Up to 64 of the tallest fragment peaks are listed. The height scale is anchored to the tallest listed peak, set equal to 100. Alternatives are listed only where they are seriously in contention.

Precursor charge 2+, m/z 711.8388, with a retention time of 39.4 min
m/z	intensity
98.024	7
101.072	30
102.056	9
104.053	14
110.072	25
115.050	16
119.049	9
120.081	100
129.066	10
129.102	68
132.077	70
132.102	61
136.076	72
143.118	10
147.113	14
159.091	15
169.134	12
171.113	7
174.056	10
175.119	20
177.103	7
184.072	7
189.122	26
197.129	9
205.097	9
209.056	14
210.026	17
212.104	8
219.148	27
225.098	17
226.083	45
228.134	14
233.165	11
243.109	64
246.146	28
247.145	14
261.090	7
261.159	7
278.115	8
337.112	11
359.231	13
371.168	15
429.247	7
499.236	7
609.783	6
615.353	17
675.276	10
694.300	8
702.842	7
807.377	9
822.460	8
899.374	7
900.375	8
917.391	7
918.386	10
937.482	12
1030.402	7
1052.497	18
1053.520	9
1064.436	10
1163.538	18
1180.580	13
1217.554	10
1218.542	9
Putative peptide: NQQDDGKMFIGGL (99%)
Monoisotopic mass: 1421.6609 Da
Error: +1.5 ppm
Explained intensity: 49%
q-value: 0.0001
From protein: Heterogeneous nuclear ribonucleoprotein D-like (HNRNPDL, O14979)
Position in protein: 143-155
Precursor neutral mass: 1421.663 Da
Cleavage: one end was not made by the enzyme
Order taken from the database: N1-Q2, G6-M8
Assignments: [(132.102, "y1"), (189.122, "y2"), (246.146, "y3"), (359.231, "y4"), (822.460, "y8"), (937.482, "y9"), (1052.497, "y10"), (1180.580, "y11"), (243.109, "b2"), (371.168, "b3"), (917.391, "b8"), (1064.436, "b9"), (171.113, "y2-18"), (228.134, "y3-18"), (1163.538, "y11-17"), (225.098, "b2-18"), (226.083, "b2-17"), (899.374, "b8-18"), (702.842, "p-18(2+)"), (115.050, "int(GG)"), (233.165, "int(FI-28)"), (261.159, "int(FI)"), (101.072, "imm. Q"), (104.053, "imm. M"), (120.081, "imm. F"), (900.375, "b8-18 iso1")]

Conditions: Sample source (organism): Homo sapiens. The digest was prepared with trypsin.